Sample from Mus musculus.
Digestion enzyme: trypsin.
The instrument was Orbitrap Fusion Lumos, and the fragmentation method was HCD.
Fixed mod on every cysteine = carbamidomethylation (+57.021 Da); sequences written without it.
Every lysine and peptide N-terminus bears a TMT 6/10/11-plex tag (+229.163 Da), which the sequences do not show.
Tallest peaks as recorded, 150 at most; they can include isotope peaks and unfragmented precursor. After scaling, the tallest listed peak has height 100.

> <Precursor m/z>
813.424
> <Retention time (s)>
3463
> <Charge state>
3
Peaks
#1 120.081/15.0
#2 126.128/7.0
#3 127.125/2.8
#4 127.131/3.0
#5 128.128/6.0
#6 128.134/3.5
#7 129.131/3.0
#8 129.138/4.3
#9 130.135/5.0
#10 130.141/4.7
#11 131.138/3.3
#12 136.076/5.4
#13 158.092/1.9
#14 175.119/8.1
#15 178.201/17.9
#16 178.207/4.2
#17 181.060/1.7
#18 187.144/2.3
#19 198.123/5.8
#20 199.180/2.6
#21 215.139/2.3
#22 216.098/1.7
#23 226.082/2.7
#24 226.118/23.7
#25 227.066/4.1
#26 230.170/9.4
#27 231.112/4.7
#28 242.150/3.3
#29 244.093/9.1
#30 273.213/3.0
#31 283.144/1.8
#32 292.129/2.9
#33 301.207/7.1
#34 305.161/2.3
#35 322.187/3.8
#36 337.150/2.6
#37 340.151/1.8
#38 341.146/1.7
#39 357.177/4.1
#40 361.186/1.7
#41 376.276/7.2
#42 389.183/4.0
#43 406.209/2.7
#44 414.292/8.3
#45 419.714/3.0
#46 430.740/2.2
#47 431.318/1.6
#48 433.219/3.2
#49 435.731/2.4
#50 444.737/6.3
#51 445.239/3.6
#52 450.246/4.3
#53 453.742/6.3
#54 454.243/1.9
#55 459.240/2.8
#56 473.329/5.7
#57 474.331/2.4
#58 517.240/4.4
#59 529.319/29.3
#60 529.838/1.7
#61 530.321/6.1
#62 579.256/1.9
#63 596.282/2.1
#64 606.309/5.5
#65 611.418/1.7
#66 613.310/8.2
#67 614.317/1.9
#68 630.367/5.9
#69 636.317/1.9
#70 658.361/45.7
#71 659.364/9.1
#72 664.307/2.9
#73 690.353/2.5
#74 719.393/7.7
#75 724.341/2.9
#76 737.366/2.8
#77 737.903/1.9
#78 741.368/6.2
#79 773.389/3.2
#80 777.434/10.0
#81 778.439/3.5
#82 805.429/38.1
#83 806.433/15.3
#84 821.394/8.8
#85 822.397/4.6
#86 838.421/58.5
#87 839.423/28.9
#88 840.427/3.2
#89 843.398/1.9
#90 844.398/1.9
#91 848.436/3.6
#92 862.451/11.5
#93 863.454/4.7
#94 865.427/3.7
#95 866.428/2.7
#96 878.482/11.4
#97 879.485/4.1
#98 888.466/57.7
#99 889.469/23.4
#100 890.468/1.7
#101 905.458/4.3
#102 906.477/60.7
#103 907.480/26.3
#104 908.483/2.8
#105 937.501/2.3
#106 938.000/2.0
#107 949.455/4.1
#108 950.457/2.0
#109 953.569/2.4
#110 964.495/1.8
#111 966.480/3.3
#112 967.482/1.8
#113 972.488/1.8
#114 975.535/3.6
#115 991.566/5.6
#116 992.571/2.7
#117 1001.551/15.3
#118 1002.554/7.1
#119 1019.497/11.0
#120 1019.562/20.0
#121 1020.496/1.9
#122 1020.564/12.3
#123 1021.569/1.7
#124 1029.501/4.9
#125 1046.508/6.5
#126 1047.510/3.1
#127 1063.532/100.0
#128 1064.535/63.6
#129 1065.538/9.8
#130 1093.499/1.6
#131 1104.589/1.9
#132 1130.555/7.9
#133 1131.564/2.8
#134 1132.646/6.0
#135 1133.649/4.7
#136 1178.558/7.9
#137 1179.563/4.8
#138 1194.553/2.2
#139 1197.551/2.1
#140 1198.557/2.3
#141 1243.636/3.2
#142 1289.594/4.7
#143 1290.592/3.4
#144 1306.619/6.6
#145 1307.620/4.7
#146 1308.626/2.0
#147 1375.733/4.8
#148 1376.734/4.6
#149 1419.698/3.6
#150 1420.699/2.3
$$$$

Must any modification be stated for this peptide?
None.

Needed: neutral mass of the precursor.
In daltons, 2437.250, from (m/z − 1.00728) × 3.

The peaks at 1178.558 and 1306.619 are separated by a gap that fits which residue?
It works out to 128.061, which fits glutamine (Q) (residue mass 128.059).

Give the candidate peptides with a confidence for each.
ALDEFTIIQDPQPQYQFR 0.99

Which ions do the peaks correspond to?
mz,ion
175.119,y1
322.187,y2
450.246,y3
613.310,y4
741.368,y5
838.421,y6
419.714,y6++
966.480,y7
1063.532,y8
1178.558,y9
1306.619,y10
1419.698,y11
301.207,b1
414.292,b2
529.319,b3
658.361,b4
805.429,b5
906.477,b6
1019.562,b7
1132.646,b8
1375.733,b10
158.092,y1-NH3
305.161,y2-NH3
433.219,y3-NH3
596.282,y4-NH3
724.341,y5-NH3
821.394,y6-NH3
949.455,y7-NH3
1046.508,y8-NH3
1289.594,y10-NH3
888.466,b6-H2O
1001.551,b7-H2O
273.213,a1
630.367,a4
777.434,a5
878.482,a6
991.566,a7
187.144,internal TI-CO
198.123,internal PQ-CO
215.139,internal TI
216.098,internal QD-CO
226.118,internal PQ
242.150,internal IQ
244.093,internal QD
292.129,internal QY
341.146,internal QDP
357.177,internal IQD
389.183,internal PQY
517.240,internal QPQY
664.307,internal PQYQF
120.081,Imm-F
136.076,Imm-Y
230.170,cleaved tag
126.128,reporter
127.125,reporter
127.131,reporter
128.128,reporter
128.134,reporter
129.131,reporter
129.138,reporter
130.135,reporter
130.141,reporter
131.138,reporter
530.321,b3 isotope
614.317,y4 isotope
659.364,b4 isotope
778.439,a5 isotope
806.433,b5 isotope
822.397,y6-NH3 isotope
839.423,y6 isotope
840.427,y6 2nd isotope
879.485,a6 isotope
889.469,b6-H2O isotope
890.468,b6-H2O 2nd isotope
907.480,b6 isotope
908.483,b6 2nd isotope
950.457,y7-NH3 isotope
967.482,y7 isotope
992.571,a7 isotope
1002.554,b7-H2O isotope
1020.564,b7 isotope
1021.569,b7 2nd isotope
1047.510,y8-NH3 isotope
1064.535,y8 isotope
1065.538,y8 2nd isotope
1133.649,b8 isotope
1179.563,y9 isotope
1290.592,y10-NH3 isotope
1307.620,y10 isotope
1308.626,y10 2nd isotope
1376.734,b10 isotope
1420.699,y11 isotope

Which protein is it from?
Complement C1r-A subcomponent (C1ra, Q8CG16), residues 313 to 330; it is shared, with other genes numbering 1.

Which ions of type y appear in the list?
y1, y2, y3, y4, y5, y6, y7, y8, y9, y10 and y11.

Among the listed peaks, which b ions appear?
b1, b2, b3, b4, b5, b6, b7, b8 and b10.

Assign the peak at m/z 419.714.
Peak at m/z 419.714, assigned y6++: the last 6 residues (PQYQFR), charge 2+.